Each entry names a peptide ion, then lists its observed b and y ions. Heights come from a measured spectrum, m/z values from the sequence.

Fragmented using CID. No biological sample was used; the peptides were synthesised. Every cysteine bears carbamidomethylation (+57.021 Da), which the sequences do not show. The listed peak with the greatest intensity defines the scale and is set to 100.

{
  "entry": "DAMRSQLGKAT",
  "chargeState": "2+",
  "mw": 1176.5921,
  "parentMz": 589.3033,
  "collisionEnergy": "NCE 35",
  "masses": [319.1976,376.2191,430.2082,474.2129,489.3031,494.2556,496.2713,529.7742,531.7899,561.2449,689.3035,704.3937,802.3876,859.4091,860.4948,987.5040],
  "heights": [2,4,1,5,2,9,2,100,16,7,8,2,29,23,7,9],
  "ion": ["y3","y4","b8^2","b4","y5","b9^2","y9^2","b10^2","y10^2","b5","b6","y7","b7","b8","y8","b9"]
}

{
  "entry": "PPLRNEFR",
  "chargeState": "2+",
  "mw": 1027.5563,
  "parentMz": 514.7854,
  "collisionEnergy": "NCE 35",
  "masses": [175.1190,322.1874,354.1954,417.7327,427.7296,451.2299,464.2980,466.2591,565.2729,578.3409,707.3835,854.4519,931.5108],
  "heights": [9,100,1,3,3,3,5,11,6,9,86,15,1],
  "ion": ["y1","y2","b6^2","y6^2","b7^2","y3","b4","y7^2","y4","b5","b6","b7","y7"]
}

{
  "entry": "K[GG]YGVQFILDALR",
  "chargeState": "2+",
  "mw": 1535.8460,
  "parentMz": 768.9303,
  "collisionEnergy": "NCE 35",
  "masses": [288.2030,359.2401,406.2085,419.2163,424.2554,463.2299,474.2671,475.7584,488.2847,532.3004,537.8190,562.2984,566.3297,587.3511,625.3324,647.8613,690.3569,700.4352,837.4254,847.5036,950.5094,975.5622,1063.5935,1074.6306,1131.6521,1178.6205,1249.6576,1294.7155,1362.7416],
  "heights": [3,40,32,2,2,11,26,4,16,2,3,48,3,68,9,12,17,65,20,51,29,81,22,29,100,32,5,56,8],
  "ion": ["y2","y3","b2","b6^2","y7^2","b3","y4","b7^2","y8^2","b8^2","y9^2","b4","y10^2","y5","b10^2","y11^2","b5","y6","b6","y7","b7","y8","b8","y9","y10","b9","b10","y11","b11"]
}

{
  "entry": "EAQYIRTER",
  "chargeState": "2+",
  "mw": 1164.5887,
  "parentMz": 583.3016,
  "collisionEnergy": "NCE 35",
  "masses": [175.1190,201.0870,304.1616,329.1456,337.7008,405.2092,419.2325,483.2618,492.2089,496.2458,518.7803,561.3104,605.2930,674.3944,761.3940,837.4577,862.4418,965.5163,991.4843],
  "heights": [19,1,3,5,2,14,4,8,3,2,100,20,1,3,6,3,7,1,71],
  "ion": ["y1","b2","y2","b3","y5^2","y3","y6^2","y7^2","b4","b8^2","y8^2","y4","b5","y5","b6","y6","b7","y7","b8"]
}

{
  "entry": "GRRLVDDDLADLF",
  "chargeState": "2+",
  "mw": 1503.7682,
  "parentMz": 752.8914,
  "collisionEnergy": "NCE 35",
  "masses": [349.2088,370.2310,406.7223,464.2358,483.3150,520.7778,556.2964,578.3184,582.3834,613.8098,670.3519,693.3454,697.4104,724.3806,808.3723,812.4373,927.4643,1022.4677],
  "heights": [8,1,16,21,1,1,5,3,1,100,11,1,18,9,1,10,6,5],
  "ion": ["b6^2","b3","b7^2","b8^2","b4","b9^2","b10^2","y5","b5","b11^2","b12^2","y6","b6","y12^2","y7","b7","b8","y9"]
}

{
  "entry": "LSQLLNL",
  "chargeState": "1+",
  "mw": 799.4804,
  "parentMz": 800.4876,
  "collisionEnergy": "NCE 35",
  "masses": [329.1819,442.2660,472.3130,555.3501,600.3715,669.3930,687.4036],
  "heights": [14,36,7,100,12,77,7],
  "ion": ["b3","b4","y4","b5","y5","b6","y6"]
}

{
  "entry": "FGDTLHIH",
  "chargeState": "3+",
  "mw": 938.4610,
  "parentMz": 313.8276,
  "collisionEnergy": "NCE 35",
  "masses": [156.0768,203.6135,205.0972,269.1608,336.1610,368.1928,396.7036,406.2197,421.1718,519.3038],
  "heights": [3,4,3,3,2,16,100,9,2,2],
  "ion": ["y1","y3^2","b2","y2","b6^2","y6^2","y7^2","y3","b4","y4"]
}

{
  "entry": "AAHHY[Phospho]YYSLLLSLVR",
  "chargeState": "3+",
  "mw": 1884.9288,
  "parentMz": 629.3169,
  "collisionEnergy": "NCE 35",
  "masses": [274.1874,294.1974,330.6181,350.7394,387.2714,407.2815,412.1498,417.1993,450.7975,474.3035,493.6815,532.3292,537.1974,587.3875,593.7395,613.8608,650.2816,700.4716,706.8235,735.3756,750.3396,803.9051,806.8816,813.5557,823.2923,856.4158,872.4346,900.5877,986.3557,1063.6510,1073.3877,1186.4717],
  "heights": [16,2,2,4,28,2,4,2,2,84,14,6,18,81,87,15,63,38,100,3,49,3,9,9,3,28,2,8,3,1,2,4],
  "ion": ["y2","y5^2","b5^2","y6^2","y3","y7^2","b6^2","b4","y8^2","y4","b7^2","y9^2","b8^2","y5","b9^2","y10^2","b10^2","y6","b11^2","y11^2","b12^2","y12^2","b13^2","y7","b6","b14^2","y13^2","y8","b7","y9","b8","b9"]
}

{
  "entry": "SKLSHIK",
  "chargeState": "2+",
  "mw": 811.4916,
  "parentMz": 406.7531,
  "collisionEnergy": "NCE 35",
  "masses": [147.1128,216.1343,260.1969,329.2183,333.7003,363.2371,397.2558,416.2504,484.2878,553.3093,597.3719,666.3933],
  "heights": [5,24,6,9,1,9,37,1,29,11,100,22],
  "ion": ["y1","b2","y2","b3","b6^2","y6^2","y3","b4","y4","b5","y5","b6"]
}

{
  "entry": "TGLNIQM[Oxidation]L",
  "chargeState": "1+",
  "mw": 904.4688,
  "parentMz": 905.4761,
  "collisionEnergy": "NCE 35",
  "masses": [279.1373,386.2034,407.1959,499.2875,520.2800,627.3461,634.3229,747.4069,774.3815,804.4284],
  "heights": [3,5,40,14,16,24,26,17,100,3],
  "ion": ["y2","b4","y3","b5","y4","b6","y5","y6","b7","y7"]
}